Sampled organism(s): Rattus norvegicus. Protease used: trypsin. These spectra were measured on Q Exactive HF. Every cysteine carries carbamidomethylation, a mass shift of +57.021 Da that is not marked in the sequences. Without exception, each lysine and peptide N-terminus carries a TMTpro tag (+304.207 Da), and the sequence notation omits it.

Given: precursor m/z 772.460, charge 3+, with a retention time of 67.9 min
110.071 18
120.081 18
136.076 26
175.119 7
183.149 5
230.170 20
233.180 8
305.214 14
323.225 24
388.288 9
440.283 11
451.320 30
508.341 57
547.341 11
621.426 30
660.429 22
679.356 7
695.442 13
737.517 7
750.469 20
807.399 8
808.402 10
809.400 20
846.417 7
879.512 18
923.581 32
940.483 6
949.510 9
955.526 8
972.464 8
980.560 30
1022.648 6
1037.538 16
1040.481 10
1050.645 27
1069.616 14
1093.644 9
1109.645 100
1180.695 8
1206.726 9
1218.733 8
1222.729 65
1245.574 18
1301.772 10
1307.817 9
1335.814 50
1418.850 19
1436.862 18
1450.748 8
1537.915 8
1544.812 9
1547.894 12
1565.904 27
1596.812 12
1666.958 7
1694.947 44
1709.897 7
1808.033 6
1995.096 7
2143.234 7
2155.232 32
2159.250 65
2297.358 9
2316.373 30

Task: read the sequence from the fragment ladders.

At charge 3+, a precursor m/z of 772.460 gives a neutral mass of 2314.358 Da.

The y ions, taken from the C-terminus, build up from water plus a proton (19.018):
y1 451.320: +432.302 = K(+304.21)
y2 508.341: +57.021 = G
y3 621.426: +113.085 = L/I
y4 750.469: +129.043 = E
y5 879.512: +129.043 = E
y6 980.560: +101.048 = T
y7 1093.644: +113.084 = L/I
y8 1206.726: +113.082 = L/I
Remaining mass between the last y ion and MH+: 1108.64 = a gap of unknown composition

b series, read from the N-terminus, starting from a proton (1.007):
b1 737.517: +736.510 = K(+304.21) with the terminal +304.21
b 923.581: +186.064 = a gap that may be W, or A + D, or E + G (this step gives no order)
b 1109.645: +186.064 = a gap that may be W, or A + D, or E + G (this step gives no order)
b 1222.729: +113.084 = L/I
b 1335.814: +113.085 = L/I
b 1436.862: +101.048 = T
b 1565.904: +129.042 = E
b 1694.947: +129.043 = E
b 1808.033: +113.086 = L/I
Gap between the last b ion and the whole peptide (MH+, less water): 489.32 = a gap that may be G + K(+304.21) (this step gives no order)

Putting the steps together: K<gap 186.064><gap 186.064>LLTEELGK. This is not a full sequence. Any L could be I.

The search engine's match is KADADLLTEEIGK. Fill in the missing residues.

Gap 186.064 -> AD (186.064)
Gap 186.064 -> AD (186.064)
Its calculated mass is 2314.357 Da, and the precursor gives 2314.358.

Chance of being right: 0.99
Assigned peaks: 305.214: whole tag, 451.320: y1, 508.341: y2, 621.426: y3, 737.517: b1, 750.469: y4, 879.512: y5, 923.581: b3, 980.560: y6, 1093.644: y7, 1109.645: b5, 1206.726: y8, 1222.729: b6, 1307.817: a7, 1335.814: b7, 1418.850: b8-H2O, 1436.862: b8, 1537.915: a9, 1547.894: b9-H2O, 1565.904: b9, 1666.958: a10, 1694.947: b10, 1808.033: b11